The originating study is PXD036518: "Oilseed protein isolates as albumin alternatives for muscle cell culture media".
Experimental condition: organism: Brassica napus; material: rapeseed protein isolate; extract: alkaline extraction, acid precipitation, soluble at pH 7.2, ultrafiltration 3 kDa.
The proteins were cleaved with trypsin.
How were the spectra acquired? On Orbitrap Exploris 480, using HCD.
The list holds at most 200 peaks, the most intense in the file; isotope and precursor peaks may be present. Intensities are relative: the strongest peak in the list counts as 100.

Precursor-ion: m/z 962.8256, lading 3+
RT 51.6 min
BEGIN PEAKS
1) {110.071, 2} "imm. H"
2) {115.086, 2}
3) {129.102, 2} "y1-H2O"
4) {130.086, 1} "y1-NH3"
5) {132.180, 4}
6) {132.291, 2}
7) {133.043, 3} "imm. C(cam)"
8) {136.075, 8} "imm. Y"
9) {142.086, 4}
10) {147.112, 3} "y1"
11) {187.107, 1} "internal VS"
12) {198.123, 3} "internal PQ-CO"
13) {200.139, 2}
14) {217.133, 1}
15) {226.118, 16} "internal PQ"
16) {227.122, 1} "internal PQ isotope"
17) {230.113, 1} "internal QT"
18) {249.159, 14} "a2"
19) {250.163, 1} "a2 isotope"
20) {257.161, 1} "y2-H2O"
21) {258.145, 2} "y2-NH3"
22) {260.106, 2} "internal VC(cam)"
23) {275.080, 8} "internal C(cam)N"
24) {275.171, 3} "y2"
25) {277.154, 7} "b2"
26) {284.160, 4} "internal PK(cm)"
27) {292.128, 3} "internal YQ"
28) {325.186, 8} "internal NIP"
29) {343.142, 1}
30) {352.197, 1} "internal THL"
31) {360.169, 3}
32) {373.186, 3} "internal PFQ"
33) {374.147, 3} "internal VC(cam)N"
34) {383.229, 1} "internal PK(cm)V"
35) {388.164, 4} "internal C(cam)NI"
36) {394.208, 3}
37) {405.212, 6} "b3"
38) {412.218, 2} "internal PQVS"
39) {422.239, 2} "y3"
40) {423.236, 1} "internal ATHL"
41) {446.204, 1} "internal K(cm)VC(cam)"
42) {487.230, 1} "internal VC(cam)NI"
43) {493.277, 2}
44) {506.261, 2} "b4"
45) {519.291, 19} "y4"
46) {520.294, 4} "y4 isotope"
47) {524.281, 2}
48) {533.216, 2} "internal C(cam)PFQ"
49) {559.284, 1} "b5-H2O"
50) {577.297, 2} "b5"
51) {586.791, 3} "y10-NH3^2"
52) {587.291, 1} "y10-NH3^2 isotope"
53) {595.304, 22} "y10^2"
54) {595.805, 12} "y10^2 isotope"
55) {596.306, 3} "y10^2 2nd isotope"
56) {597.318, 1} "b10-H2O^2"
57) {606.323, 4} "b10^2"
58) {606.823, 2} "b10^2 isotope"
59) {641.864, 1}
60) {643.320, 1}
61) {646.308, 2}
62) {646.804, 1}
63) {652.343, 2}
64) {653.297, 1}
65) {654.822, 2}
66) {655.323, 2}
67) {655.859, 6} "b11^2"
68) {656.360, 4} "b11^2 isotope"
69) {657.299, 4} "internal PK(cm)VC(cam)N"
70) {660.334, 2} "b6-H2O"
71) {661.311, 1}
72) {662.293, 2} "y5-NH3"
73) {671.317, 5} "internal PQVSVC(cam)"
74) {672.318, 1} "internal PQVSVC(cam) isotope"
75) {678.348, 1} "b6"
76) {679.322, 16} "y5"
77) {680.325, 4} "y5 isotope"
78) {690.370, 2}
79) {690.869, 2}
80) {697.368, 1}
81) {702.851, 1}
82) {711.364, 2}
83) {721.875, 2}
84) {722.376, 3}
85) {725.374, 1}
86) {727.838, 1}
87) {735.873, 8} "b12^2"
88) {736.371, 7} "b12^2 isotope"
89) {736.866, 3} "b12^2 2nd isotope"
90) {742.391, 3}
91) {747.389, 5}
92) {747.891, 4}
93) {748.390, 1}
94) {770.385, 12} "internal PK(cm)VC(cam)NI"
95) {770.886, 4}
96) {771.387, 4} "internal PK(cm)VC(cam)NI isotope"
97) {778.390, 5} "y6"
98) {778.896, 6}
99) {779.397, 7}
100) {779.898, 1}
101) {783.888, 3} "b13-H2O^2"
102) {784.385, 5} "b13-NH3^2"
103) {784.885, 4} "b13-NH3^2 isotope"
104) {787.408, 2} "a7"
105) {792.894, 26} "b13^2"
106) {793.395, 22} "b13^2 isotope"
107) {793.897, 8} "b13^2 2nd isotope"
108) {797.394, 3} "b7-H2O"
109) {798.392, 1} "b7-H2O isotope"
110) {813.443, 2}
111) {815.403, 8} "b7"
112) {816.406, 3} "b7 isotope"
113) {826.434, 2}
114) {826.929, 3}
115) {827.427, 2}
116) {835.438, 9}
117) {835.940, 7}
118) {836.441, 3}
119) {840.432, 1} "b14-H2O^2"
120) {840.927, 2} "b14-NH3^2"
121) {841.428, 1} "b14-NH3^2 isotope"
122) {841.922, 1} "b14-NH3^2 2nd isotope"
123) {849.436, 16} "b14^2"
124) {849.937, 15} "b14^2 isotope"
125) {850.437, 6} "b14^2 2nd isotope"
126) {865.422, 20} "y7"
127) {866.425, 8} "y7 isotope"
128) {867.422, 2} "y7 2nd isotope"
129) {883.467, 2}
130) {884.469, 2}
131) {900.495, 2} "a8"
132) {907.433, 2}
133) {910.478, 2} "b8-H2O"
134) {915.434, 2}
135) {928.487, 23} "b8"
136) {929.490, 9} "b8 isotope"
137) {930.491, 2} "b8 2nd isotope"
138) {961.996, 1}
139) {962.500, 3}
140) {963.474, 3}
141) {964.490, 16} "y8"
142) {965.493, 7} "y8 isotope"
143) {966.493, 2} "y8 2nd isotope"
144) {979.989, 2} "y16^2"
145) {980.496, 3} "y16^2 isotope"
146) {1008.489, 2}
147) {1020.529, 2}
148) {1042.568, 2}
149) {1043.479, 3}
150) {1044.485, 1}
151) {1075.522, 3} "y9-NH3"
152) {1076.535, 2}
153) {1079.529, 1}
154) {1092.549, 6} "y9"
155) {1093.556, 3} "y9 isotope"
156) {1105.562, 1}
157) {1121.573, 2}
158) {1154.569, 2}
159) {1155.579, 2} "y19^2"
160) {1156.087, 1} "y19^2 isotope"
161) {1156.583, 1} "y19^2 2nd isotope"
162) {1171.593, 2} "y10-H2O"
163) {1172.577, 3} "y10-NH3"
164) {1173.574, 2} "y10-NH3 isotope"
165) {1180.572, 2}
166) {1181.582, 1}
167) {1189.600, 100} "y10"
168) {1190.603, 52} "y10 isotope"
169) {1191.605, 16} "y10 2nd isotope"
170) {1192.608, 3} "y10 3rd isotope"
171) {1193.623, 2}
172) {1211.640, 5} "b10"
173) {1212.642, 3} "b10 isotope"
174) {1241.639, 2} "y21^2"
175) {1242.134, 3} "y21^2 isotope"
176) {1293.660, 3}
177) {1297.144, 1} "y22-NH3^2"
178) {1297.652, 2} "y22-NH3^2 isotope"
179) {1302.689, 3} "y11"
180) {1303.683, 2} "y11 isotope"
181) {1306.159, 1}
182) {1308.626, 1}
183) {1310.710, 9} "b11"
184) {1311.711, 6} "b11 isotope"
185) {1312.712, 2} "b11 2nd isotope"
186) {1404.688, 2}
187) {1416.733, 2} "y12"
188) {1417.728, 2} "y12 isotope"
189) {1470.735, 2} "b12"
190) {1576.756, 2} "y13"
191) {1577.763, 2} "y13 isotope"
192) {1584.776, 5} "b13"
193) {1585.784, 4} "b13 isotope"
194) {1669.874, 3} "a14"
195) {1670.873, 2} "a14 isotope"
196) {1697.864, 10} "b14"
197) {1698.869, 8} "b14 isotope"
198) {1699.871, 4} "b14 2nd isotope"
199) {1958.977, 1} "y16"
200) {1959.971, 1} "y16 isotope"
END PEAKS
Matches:
1. IYQTATHLPK(cm)VC(cam)NIPQVSVC(cam)PFQK, 75%